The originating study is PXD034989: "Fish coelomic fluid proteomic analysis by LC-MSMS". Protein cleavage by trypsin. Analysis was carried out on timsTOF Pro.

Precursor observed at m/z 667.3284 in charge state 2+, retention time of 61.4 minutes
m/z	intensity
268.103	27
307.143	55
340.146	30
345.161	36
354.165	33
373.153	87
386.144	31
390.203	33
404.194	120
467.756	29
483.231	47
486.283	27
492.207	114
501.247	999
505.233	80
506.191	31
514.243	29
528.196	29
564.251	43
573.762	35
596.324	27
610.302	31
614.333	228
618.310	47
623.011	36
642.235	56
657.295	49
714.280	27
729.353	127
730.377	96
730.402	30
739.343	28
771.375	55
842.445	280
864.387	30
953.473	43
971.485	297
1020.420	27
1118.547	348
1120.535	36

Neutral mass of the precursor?
By the relation M = (m/z − 1.00728) × 2, M is 1332.642 Da.

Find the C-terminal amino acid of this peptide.
Residue: lysine (K).

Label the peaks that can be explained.
307.143 = y2, 404.194 = y3, 501.247 = y4, 614.333 = y5, 729.353 = y6, 842.445 = y7, 971.485 = y8, 1118.547 = y9, 610.302 = y10++, 492.207 = b4, 953.473 = y8-H2O, 345.161 = b3-H2O, 390.203 = int FEI

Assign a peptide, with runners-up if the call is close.
NTFEIDLPPC(+57.02)K
Conf.: 0.99

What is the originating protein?
Vitellogenin 3, phosvitinless isoform X1 (vtg3, A0A1S3T3I9, Salmo salar), residues 891 to 901; it is shared, with other genes numbering 1.